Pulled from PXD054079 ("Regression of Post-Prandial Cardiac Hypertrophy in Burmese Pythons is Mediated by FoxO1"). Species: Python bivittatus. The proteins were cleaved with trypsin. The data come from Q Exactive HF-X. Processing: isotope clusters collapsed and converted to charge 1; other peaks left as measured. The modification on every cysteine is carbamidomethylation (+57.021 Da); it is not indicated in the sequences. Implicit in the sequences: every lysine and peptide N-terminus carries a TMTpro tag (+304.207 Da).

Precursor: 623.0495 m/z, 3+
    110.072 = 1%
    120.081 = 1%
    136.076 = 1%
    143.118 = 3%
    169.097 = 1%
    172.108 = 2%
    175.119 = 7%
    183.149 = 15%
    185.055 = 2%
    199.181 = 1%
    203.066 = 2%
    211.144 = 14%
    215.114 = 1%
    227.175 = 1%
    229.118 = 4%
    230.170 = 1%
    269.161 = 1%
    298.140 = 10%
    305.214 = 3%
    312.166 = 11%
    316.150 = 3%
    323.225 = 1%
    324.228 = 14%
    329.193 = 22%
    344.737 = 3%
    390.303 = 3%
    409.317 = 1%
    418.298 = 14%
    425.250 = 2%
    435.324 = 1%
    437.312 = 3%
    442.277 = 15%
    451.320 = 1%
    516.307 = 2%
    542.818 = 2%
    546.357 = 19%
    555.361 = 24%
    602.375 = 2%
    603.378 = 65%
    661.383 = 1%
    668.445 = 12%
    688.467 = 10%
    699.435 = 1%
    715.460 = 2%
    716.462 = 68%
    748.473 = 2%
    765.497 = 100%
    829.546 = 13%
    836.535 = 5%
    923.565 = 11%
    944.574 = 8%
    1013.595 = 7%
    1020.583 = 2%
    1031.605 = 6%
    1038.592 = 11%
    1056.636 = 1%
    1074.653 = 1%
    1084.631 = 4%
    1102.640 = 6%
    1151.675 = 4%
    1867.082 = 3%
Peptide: LQGLLN(+0.98)SAPLLLPGR
Conf.: fair
Other possibilities: LQGILN(+0.98)SAPLLLPGR - speculative
Measured neutral mass: 1866.127 Da
Explained peaks, taking the likeliest candidate: {"169.097": "int AP", "175.119": "y1", "183.149": "int PL-28", "185.055": "int N(+0.98)S-18", "199.181": "int LL-28", "203.066": "int N(+0.98)S", "211.144": "int PL", "215.114": "y2-17", "227.175": "int LL", "229.118": "int LN(+0.98)", "298.140": "int LN(+0.98)S-18", "305.214": "cleaved tag", "312.166": "y3-17", "316.150": "int LN(+0.98)S", "324.228": "int PLL", "329.193": "y3", "390.303": "a1", "418.298": "b1", "425.250": "y4-17", "437.312": "int PLLL", "442.277": "y4", "546.357": "b2", "555.361": "y5", "603.378": "b3", "668.445": "y6", "688.467": "a4", "699.435": "b4-17", "716.462": "b4", "748.473": "y7-17", "765.497": "y7", "829.546": "b5", "836.535": "y8", "923.565": "y9", "944.574": "b6", "1013.595": "b7-18", "1020.583": "y10-18", "1031.605": "b7", "1038.592": "y10", "1074.653": "a8", "1084.631": "b8-18", "1102.640": "b8", "1151.675": "y11"}